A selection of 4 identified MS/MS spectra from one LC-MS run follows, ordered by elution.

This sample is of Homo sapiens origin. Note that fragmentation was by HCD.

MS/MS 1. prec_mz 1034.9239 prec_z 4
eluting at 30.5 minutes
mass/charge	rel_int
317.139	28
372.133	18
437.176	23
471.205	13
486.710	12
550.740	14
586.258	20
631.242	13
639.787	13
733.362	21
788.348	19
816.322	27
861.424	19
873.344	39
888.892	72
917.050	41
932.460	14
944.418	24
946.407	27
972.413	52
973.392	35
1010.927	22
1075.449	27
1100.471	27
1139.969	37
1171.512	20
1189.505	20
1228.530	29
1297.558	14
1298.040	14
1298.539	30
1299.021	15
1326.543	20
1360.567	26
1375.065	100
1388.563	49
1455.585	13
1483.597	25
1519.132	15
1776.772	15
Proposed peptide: RC[Carbamidomethyl]PGC[Carbamidomethyl]GQGVQAGC[Carbamidomethyl]PGGC[Carbamidomethyl]VEEEDGGSPAEGC[Carbamidomethyl]AEAEGC[Carbamidomethyl]LRR (confident, 99%)
Explained intensity: 86% | Neutral mass: 4135.666 Da
Labelled peaks: 317.139 is b2, 372.133 is internal PGC[Carbamidomethyl]G, 437.176 is b8^2, 471.205 is internal PGGC[Carbamidomethyl]V, 486.710 is b9^2, 550.740 is b10^2, 586.258 is b11^2, 631.242 is b5, 639.787 is y11^2, 788.348 is y14^2, 816.322 is b7, 873.344 is b8, 888.892 is y17^2, 917.050 is y26^3, 944.418 is a9, 946.407 is y18^2, 972.413 is b9, 1010.927 is y19^2, 1075.449 is y20^2, 1100.471 is b10, 1139.969 is y21^2, 1171.512 is b11, 1189.505 is y22^2, 1228.530 is b12, 1298.040 is y24^2, 1298.539 is y24^2 isotope, 1326.543 is y25^2, 1360.567 is a13, 1375.065 is y26^2, 1388.563 is b13, 1483.597 is y28^2, 1776.772 is y17

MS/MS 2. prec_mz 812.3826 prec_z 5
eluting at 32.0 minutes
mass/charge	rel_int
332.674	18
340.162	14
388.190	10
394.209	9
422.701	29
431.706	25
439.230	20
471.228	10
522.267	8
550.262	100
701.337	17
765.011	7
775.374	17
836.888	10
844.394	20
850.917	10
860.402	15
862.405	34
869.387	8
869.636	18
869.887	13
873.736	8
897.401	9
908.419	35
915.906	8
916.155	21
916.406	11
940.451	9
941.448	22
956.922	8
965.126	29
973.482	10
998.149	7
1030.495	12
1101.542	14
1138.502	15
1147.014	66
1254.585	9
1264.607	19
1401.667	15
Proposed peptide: [Acetyl]-QQMVQPQSPVAVSQSKPGC[Carbamidomethyl]YDNGKHYQINQQWER (fairly confident, 90%)
Explained intensity: 36% | Neutral mass: 4056.877 Da
Labelled peaks: 701.337 is y10^2, 765.011 is y18^3, 850.917 is y13^2, 860.402 is y6, 941.448 is y23^3, 965.126 is y24^3, 973.482 is y7, 998.149 is y25^3, 1030.495 is y26^3, 1101.542 is y8, 1138.502 is y18-17^2, 1147.014 is y18^2, 1254.585 is y20^2, 1264.607 is y9, 1401.667 is y10

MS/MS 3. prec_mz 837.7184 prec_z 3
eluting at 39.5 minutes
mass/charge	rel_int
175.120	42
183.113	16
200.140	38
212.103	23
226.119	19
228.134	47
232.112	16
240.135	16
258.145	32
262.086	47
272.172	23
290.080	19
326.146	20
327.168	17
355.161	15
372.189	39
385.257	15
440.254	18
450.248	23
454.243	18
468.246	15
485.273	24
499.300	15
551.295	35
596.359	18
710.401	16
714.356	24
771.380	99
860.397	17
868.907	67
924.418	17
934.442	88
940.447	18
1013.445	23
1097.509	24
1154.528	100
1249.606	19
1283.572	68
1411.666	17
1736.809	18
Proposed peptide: SGLNLC[Carbamidomethyl]EPNNKEGYYGYTGAFR at M+1 (fairly confident, 90%)
Explained intensity: 83% | Neutral mass: 2510.133 Da (M+1 peak)
Labelled peaks: 175.120 is y1, 200.140 is internal LN-28, 212.103 is internal PN, 228.134 is internal LN, 240.135 is b3-18, 258.145 is b3, 262.086 is internal C[Carbamidomethyl]E-28, 290.080 is internal C[Carbamidomethyl]E, 326.146 is internal PNN, 355.161 is b4-17, 372.189 is b4, 450.248 is y4, 454.243 is internal PNNK, 468.246 is b5-17, 485.273 is b5, 551.295 is y5, 714.356 is y6, 771.380 is y7, 860.397 is y15-17^2, 868.907 is y15^2, 924.418 is y16-18^2, 934.442 is y8, 1013.445 is y17^2, 1097.509 is y9, 1154.528 is y10, 1283.572 is y11, 1411.666 is y12, 1736.809 is y15

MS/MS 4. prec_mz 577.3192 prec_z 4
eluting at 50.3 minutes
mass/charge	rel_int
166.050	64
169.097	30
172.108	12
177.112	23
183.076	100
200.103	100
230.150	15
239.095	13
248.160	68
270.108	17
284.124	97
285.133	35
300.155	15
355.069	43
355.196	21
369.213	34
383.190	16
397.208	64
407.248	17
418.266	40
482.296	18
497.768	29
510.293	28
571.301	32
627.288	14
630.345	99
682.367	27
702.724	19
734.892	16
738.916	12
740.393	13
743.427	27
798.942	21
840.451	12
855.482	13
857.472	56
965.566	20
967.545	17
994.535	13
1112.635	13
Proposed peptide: AQPADLLKVLDFHNLPDGITK at M+1 (fairly confident, 90%)
Explained intensity: 73% | Neutral mass: 2305.248 Da (M+1 peak)
Labelled peaks: 169.097 is internal PA, 172.108 is a2, 183.076 is b2-17, 200.103 is b2, 230.150 is y2-18, 248.160 is y2, 270.108 is internal PDG, 284.124 is internal PAD, 285.133 is internal FH, 300.155 is internal ADL, 383.190 is internal LPDG, 397.208 is internal PADL, 418.266 is y4, 497.768 is y9^2, 510.293 is internal PADLL, 571.301 is y10^2, 630.345 is y6, 702.724 is y19^3, 734.892 is y13^2, 743.427 is y7, 798.942 is y14^2, 840.451 is y8-17, 855.482 is y15^2, 857.472 is y8, 994.535 is y9